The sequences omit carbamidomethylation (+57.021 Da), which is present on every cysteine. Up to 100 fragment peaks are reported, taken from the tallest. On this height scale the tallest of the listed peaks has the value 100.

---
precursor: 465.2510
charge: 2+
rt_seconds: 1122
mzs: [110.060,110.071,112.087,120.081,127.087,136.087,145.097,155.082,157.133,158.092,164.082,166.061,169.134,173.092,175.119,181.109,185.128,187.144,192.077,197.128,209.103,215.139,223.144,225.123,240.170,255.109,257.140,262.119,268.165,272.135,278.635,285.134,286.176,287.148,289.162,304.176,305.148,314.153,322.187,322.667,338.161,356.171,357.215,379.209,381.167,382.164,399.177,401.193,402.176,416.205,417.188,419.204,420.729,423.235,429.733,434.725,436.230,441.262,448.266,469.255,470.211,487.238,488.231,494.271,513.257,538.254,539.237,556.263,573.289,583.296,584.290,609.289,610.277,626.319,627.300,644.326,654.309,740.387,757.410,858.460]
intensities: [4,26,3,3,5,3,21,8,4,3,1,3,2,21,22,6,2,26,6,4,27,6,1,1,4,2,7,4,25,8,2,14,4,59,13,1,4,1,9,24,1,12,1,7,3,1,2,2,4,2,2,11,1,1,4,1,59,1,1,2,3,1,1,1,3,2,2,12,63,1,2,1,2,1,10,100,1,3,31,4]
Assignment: ATIAHFNR, 99%
Modified residues: none
Mass error: -0.5 ppm
Precursor neutral mass: 928.487 Da
Matched peaks:
  175.119 y1
  289.162 y2
  436.230 y3
  573.289 y4
  287.148 y4 2+
  644.326 y5
  322.667 y5 2+
  757.410 y6
  379.209 y6 2+
  858.460 y7
  429.733 y7 2+
  173.092 b2
  286.176 b3
  357.215 b4
  494.271 b5
  158.092 y1-NH3
  272.135 y2-NH3
  419.204 y3-NH3
  556.263 y4-NH3
  278.635 y4-NH3 2+
  627.300 y5-NH3
  314.153 y5-NH3 2+
  740.387 y6-NH3
  420.729 y7-H2O 2+
  155.082 b2-H2O
  268.165 b3-H2O
  145.097 a2
  157.133 internal IA-CO
  181.109 internal AH-CO
  185.128 internal IA
  187.144 internal TI-CO
  197.128 internal TI-H2O
  209.103 internal AH
  215.139 internal TI
  257.140 internal HF-CO
  262.119 internal FN
  285.134 internal HF
  322.187 internal IAH
  356.171 internal AHF
  399.177 internal HFN
  423.235 internal TIAH
  469.255 internal IAHF
  470.211 internal AHFN
  110.071 imm(H)
  112.087 imm(R-NH3)
  120.081 imm(F)

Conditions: Fragmentation used: HCD. Source: synthetic peptides.